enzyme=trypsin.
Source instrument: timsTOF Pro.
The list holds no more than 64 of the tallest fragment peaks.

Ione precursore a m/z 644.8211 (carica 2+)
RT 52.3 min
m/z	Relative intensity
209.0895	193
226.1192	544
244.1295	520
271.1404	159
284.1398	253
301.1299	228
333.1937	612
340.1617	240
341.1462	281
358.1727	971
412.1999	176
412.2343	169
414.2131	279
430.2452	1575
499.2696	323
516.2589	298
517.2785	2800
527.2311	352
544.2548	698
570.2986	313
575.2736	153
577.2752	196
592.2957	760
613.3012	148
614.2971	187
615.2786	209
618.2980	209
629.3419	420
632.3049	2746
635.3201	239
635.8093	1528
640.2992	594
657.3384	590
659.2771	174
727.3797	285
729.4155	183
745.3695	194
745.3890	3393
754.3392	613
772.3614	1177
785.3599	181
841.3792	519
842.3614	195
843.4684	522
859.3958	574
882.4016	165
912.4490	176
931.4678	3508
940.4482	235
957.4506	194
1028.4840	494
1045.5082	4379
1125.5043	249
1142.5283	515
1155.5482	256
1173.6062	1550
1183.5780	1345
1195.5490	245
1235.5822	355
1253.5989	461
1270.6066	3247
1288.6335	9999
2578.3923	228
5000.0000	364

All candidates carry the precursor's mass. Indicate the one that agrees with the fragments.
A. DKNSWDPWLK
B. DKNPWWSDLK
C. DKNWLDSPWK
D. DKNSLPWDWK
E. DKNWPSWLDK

(C)

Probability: 0.99
Fragment assignments:
- b2-H2O, 226.1192
- b2, 244.1295
- internal PW, 284.1398
- internal NW, 301.1299
- y2, 333.1937
- b3-H2O, 340.1617
- b3-NH3, 341.1462
- b3, 358.1727
- y3-H2O, 412.2343
- internal NWL, 414.2131
- y3, 430.2452
- y4-H2O, 499.2696
- a4, 516.2589
- y4, 517.2785
- b4-NH3, 527.2311
- b4, 544.2548
- y5-H2O, 614.2971
- y5-NH3, 615.2786
- a5, 629.3419
- y5, 632.3049
- precursor-H2O++, 635.8093
- b5, 657.3384
- y6-H2O, 727.3797
- y6, 745.3890
- b6, 772.3614
- b7-H2O, 841.3792
- b7-NH3, 842.3614
- b7, 859.3958
- y7, 931.4678
- y8-NH3, 1028.4840
- y8, 1045.5082
- b9-NH3, 1125.5043
- b9, 1142.5283
- y9, 1173.6062
- precursor, 1288.6335